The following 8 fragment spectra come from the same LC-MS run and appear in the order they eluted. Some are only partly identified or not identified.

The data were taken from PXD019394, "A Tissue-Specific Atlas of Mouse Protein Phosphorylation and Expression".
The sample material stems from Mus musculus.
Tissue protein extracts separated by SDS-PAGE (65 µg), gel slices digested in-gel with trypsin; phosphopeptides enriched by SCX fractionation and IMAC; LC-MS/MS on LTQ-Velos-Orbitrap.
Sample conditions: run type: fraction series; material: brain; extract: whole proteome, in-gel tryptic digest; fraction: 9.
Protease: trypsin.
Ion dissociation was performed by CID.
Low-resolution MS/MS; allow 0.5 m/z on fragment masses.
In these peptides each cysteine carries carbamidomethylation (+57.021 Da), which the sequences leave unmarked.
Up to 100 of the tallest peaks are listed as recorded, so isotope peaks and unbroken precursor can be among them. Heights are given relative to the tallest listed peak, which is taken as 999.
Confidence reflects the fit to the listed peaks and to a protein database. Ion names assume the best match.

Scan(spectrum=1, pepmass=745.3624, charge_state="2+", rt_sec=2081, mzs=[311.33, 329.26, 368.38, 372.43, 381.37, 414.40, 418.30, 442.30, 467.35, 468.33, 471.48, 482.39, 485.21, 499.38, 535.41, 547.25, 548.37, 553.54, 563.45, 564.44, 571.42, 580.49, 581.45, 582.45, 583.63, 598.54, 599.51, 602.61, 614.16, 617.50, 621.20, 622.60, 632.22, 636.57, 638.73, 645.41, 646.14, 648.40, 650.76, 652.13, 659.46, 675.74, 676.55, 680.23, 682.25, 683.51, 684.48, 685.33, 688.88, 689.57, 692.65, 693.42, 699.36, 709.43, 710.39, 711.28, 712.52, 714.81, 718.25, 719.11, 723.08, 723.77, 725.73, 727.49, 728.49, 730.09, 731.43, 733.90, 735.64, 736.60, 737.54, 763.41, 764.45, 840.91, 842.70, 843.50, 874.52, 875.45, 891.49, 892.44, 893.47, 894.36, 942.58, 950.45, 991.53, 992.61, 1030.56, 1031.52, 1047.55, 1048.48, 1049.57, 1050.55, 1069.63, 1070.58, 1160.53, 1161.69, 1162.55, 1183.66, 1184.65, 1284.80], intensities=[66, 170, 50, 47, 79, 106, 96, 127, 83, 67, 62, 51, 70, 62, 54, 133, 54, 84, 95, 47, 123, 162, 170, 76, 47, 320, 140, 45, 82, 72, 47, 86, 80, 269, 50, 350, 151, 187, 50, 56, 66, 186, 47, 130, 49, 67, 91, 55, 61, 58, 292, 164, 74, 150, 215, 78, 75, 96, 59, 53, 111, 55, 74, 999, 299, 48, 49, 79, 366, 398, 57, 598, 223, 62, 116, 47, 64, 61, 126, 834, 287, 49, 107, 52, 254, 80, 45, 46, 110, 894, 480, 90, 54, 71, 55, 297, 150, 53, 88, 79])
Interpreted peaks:
418.30  y3
547.25  y4
648.40  y5
763.41  y6
892.44  y7
991.53  y8
1048.48  y9
1161.69  y10
645.41  y11 2+
688.88  y12 2+
329.26  b3
442.30  b4
499.38  b5
598.54  b6
727.49  b7
874.52  y7-H2O
1030.56  y9-H2O
1031.52  y9-NH3
311.33  b3-H2O
482.39  b5-NH3
580.49  b6-H2O
709.43  b7-H2O
710.39  b7-NH3
1183.66  b11-H2O
1184.65  b11-NH3
414.40  a4
581.45  b6-NH3 or y10 2+
736.60  precursor-H2O 2+
548.37  y4 isotope
599.51  b6 isotope
711.28  b7-NH3 isotope
728.49  b7 isotope
764.45  y6 isotope
893.47  y7 isotope
992.61  y8 isotope
1049.57  y9 isotope
1162.55  y10 isotope
Call: LSQIGVEN[+0.9840]TEENR
How sure: 0.95

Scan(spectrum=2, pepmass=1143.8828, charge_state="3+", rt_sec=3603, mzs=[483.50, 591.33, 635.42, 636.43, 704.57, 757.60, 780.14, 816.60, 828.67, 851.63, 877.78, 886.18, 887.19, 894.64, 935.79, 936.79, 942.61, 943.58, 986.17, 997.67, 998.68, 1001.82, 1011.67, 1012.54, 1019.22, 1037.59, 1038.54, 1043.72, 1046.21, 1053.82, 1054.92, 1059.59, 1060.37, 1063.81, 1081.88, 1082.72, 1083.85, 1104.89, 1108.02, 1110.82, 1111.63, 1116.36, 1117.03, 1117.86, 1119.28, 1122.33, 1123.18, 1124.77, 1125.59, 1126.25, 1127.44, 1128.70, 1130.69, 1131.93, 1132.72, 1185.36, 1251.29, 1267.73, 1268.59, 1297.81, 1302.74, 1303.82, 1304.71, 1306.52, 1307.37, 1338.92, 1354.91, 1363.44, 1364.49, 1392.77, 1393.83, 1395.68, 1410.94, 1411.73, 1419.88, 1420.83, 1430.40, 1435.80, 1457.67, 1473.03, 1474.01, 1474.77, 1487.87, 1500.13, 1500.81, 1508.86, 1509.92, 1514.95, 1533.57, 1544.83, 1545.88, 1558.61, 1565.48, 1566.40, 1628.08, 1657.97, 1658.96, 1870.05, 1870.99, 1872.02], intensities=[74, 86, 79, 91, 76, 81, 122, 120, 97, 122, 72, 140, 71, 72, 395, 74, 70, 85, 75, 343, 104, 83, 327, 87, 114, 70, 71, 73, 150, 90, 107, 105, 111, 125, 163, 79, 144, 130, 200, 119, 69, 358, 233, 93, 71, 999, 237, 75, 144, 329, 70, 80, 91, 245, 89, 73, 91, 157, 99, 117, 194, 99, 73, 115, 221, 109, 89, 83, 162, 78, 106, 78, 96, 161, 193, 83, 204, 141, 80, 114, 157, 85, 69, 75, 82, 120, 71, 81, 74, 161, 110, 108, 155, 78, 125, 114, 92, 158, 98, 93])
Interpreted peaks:
757.60  y6
1043.72  y9
1302.74  y12
935.79  y18 2+
1128.70  y21 2+
1307.37  y24 2+
1364.49  y25 2+
1430.40  y26 2+
1474.01  y27 2+
483.50  b5
816.60  b8
1059.59  b10
1457.67  b13
1558.61  b14
780.14  b14 2+
886.18  b16 2+
942.61  b17 2+
1514.95  b29 2+
1628.08  b31 2+
1500.13  y28-H2O 2+
828.67  y7 or b15 2+
1054.92  y20 2+ or b20-H2O 2+
1303.82  y12 isotope
Call: KAVLASMDNENM[+15.9949]HTPDIGGQ[+0.9840]GTTSQAIQDIIR isolated at M+1
How sure: 0.50
Next best: KAVLASMDNEN[+0.9840]M[+15.9949]HTPDIGGQGTTSQAIQDIIR isolated at M+1 (confidence 0.15); KAVLASMDNENM[+15.9949]HTPDIGGQGTTSQAIQDIIR isolated at M+2 (confidence 0.10); KAVLASMDN[+0.9840]ENM[+15.9949]HTPDIGGQGTTSQAIQDIIR isolated at M+1 (confidence 0.10)

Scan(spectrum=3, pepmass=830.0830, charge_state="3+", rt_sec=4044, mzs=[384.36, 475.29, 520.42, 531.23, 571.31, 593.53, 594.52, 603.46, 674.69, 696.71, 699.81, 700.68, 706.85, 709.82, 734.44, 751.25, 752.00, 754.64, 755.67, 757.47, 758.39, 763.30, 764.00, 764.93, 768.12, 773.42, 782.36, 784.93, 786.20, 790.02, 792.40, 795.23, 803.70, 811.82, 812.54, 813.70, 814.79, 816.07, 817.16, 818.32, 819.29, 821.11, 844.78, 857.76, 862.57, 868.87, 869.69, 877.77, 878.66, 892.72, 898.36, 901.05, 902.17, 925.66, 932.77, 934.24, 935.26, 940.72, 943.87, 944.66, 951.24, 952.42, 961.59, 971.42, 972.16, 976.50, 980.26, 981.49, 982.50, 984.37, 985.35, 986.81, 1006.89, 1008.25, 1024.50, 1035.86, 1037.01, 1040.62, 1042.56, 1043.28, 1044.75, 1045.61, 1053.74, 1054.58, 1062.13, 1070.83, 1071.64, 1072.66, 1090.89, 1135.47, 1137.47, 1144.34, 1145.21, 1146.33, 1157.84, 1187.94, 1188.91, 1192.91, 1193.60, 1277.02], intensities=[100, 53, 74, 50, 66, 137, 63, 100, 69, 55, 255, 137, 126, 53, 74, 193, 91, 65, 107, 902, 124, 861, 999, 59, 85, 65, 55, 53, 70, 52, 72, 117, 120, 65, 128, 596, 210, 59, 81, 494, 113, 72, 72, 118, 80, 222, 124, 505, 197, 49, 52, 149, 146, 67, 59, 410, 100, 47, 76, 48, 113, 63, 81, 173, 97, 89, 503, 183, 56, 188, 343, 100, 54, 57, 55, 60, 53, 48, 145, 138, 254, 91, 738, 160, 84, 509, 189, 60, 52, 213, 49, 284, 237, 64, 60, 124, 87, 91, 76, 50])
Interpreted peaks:
475.29  y5
773.42  y8
593.53  y12 2+
699.81  y14 2+
764.00  y15 2+
813.70  y16 2+
877.77  y17 2+
934.24  y18 2+
984.37  y19 2+
1070.83  y21 2+
1144.34  y22 2+
763.30  y22 3+
1187.94  y23 2+
520.42  b5
734.44  b7
862.57  b8
961.59  b9
571.31  y6-NH3
Call: LSFGDTLQVQNVHGAFNALGGADR isolated at M+1
How sure: 0.35
Next best: LSFGDTLQVQ[+0.9840]NVHGAFNALGGADR (confidence 0.30); LSFGDTLQVQN[+0.9840]VHGAFNALGGADR (confidence 0.20)

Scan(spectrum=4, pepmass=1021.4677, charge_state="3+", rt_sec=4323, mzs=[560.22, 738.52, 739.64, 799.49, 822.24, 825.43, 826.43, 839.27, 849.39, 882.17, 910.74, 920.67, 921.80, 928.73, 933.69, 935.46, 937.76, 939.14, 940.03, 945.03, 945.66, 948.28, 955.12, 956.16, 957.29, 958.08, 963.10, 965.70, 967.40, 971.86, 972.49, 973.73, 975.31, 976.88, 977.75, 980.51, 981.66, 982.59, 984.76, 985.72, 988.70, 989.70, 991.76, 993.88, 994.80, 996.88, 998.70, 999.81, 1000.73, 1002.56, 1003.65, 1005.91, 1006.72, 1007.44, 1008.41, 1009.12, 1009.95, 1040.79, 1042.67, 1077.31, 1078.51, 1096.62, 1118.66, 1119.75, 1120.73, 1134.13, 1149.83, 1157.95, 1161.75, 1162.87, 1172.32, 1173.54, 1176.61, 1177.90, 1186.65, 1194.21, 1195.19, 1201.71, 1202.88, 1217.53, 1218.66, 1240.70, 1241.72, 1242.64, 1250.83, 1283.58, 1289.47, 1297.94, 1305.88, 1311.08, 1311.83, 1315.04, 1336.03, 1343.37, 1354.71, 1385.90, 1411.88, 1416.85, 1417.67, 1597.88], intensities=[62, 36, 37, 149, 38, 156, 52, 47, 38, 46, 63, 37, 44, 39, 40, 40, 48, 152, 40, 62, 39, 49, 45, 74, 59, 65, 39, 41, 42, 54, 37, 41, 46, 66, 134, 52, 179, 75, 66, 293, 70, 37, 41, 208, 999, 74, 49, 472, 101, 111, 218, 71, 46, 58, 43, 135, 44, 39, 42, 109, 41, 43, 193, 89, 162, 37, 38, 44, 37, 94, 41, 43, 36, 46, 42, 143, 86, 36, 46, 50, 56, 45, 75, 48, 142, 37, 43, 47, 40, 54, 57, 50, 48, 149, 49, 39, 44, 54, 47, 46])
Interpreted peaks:
738.52  y7
825.43  y8
981.66  y10
1118.66  y11
939.14  y20 2+
1077.31  y22 2+
1120.73  y23 2+
1194.21  y24 2+
1250.83  y25 2+
1343.37  y27 2+
1003.65  y21-H2O 2+
826.43  y8 isotope
982.59  y10 isotope
1119.75  y11 isotope
Call: MPFGQLM[+15.9949]SEFGGSGTGGWVHGVSFSASGNR isolated at M+2
How sure: 0.75
Next best: MPFGQLM[+15.9949]SEFGGSGTGGWVHGVSFSASGN[+0.9840]R isolated at M+1 (confidence 0.15); MPFGQ[+0.9840]LM[+15.9949]SEFGGSGTGGWVHGVSFSASGNR isolated at M+1 (confidence 0.05)

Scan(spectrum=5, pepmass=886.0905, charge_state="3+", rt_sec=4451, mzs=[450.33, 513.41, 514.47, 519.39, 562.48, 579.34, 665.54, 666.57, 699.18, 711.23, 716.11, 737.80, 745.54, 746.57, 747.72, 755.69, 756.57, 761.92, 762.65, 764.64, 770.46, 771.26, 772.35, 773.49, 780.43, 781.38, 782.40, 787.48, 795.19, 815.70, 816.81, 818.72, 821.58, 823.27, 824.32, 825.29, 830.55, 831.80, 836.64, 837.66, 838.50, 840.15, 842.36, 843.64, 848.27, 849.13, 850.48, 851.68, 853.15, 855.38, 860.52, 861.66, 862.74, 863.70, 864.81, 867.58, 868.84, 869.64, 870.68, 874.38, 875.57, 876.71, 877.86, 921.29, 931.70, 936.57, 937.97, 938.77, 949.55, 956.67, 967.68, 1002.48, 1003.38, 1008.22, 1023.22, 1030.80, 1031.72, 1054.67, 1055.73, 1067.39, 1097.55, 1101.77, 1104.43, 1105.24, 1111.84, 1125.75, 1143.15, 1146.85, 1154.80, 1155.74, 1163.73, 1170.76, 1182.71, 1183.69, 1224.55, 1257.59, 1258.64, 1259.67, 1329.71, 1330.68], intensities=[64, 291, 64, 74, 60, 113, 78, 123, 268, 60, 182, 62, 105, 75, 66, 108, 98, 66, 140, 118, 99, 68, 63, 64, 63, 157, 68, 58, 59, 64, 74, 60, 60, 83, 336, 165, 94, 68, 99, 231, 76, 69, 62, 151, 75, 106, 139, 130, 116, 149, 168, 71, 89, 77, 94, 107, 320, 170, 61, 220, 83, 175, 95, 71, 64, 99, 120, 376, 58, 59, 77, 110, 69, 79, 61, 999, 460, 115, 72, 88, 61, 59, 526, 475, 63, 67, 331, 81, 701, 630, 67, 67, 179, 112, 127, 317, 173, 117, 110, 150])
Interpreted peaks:
745.54  y7
860.52  y8
931.70  y9
1182.71  y11
1329.71  y12
665.54  y12 2+
716.11  y13 2+
780.43  y14 2+
824.32  y15 2+
937.97  y17 2+
1002.48  y18 2+
1030.80  y19 2+
1104.43  y20 2+
1154.80  y21 2+
450.33  b5
1097.55  b11
737.80  b14 2+
579.34  b6-H2O
861.66  y8 isotope
1183.69  y11 isotope
Call: GAGYTFGQDISETFNHAN[+0.9840]GLTLVSR
How sure: 0.90

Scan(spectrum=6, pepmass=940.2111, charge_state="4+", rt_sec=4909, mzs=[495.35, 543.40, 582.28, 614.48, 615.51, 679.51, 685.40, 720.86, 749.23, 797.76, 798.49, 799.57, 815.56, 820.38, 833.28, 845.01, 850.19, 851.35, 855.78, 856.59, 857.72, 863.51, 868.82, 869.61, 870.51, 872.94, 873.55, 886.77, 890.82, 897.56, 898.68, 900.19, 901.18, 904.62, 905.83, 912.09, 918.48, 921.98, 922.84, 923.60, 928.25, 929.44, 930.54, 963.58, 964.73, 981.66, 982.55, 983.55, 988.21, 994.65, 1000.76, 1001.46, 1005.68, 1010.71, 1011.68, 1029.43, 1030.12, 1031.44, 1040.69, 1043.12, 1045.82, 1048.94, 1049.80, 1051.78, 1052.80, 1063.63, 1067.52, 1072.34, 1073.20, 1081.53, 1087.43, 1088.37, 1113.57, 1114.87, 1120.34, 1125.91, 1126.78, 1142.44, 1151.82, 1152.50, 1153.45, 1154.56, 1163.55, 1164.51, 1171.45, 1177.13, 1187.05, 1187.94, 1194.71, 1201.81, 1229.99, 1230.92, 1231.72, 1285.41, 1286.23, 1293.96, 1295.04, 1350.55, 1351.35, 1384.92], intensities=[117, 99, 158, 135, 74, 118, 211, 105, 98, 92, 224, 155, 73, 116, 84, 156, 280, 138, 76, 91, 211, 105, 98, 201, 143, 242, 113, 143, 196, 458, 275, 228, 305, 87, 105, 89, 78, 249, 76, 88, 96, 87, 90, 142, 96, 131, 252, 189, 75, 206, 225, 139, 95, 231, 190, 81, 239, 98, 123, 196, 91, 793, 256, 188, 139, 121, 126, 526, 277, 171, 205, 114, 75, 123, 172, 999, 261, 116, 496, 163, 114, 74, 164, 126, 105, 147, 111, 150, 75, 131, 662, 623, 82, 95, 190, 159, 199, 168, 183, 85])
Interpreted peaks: none made
Call: no confident match

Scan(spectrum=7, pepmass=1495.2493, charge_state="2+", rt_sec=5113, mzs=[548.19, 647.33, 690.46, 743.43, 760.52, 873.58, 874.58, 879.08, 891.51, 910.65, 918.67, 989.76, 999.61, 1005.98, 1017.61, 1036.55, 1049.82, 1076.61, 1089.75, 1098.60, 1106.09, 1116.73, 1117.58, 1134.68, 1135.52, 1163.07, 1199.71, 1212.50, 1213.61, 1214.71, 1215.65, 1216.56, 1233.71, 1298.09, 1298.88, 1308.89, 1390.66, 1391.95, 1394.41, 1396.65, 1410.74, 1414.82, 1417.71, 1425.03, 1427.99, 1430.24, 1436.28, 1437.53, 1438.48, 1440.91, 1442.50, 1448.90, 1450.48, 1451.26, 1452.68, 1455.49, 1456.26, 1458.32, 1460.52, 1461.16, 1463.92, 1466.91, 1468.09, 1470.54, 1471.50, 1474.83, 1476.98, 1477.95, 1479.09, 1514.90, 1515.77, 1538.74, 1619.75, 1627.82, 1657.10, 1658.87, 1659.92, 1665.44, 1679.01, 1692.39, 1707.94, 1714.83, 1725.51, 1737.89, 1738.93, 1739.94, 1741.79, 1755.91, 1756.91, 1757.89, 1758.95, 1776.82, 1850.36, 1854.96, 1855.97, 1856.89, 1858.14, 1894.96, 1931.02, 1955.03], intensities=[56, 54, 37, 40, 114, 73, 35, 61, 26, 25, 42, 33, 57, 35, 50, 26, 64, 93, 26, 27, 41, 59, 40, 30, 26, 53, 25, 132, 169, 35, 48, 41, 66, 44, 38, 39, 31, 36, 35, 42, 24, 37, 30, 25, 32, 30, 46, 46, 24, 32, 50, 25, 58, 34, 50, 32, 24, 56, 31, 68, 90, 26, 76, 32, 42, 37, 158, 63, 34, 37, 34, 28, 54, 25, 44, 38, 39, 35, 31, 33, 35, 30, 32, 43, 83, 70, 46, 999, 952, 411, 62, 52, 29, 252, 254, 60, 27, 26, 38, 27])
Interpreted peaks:
690.46  y6
1076.61  y10
1213.61  y11
1658.87  y16
1755.91  y17
1854.96  y18
1212.50  y24 2+
891.51  b8
1134.68  b11
1233.71  b12
1474.83  b15
1737.89  y17-H2O
1738.93  y17-NH3
548.19  b5-H2O
647.33  b6-H2O
760.52  b7-H2O
1017.61  b10-H2O
1215.65  b12-H2O
1894.96  b19-H2O
1135.52  b11 isotope
1214.71  y11 isotope
1216.56  b12-H2O isotope
1659.92  y16 isotope
1739.94  y17-NH3 isotope
1756.91  y17 isotope
1855.97  y18 isotope
Call: ESSFDVILSGVVPGSTSLHSAEVLAEMAR isolated at M+1
How sure: 0.99

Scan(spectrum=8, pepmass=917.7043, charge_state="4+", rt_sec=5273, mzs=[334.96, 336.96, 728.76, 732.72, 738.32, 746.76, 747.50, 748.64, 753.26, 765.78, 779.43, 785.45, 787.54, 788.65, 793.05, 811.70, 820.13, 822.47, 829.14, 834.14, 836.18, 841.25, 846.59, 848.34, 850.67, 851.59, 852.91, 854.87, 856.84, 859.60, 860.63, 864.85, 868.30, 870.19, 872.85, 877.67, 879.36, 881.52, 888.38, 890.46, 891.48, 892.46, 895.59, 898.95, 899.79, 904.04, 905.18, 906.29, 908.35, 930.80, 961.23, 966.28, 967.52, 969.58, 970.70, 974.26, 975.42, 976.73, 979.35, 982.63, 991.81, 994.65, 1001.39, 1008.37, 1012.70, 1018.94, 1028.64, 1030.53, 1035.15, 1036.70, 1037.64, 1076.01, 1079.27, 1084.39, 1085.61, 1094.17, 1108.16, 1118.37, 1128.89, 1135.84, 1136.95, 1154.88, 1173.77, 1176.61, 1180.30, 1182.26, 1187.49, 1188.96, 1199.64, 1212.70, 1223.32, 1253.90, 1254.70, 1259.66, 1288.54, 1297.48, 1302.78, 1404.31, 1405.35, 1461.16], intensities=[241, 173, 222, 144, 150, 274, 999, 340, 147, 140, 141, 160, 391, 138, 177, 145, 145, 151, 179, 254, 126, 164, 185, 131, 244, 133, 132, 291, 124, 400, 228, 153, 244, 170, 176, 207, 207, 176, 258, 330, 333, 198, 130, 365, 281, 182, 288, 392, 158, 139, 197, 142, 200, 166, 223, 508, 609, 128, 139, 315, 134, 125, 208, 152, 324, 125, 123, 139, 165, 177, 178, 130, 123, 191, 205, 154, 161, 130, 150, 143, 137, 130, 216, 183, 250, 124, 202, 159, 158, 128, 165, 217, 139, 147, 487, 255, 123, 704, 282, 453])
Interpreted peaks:
747.50  y6
975.42  y8
1180.30  b20 2+
1253.90  b21 2+
1404.31  b24 2+
1461.16  b25 2+
748.64  y6 isotope
Call: KNNWPPLPSNFPVGPCFYQDFSVDIPVEFQK isolated at M+1
How sure: 0.15
Next best: KNN[+0.9840]WPPLPSNFPVGPCFYQDFSVDIPVEFQK (confidence 0.15); KN[+0.9840]NWPPLPSNFPVGPCFYQDFSVDIPVEFQK (confidence 0.15); KNNWPPLPSN[+0.9840]FPVGPCFYQDFSVDIPVEFQK (confidence 0.10)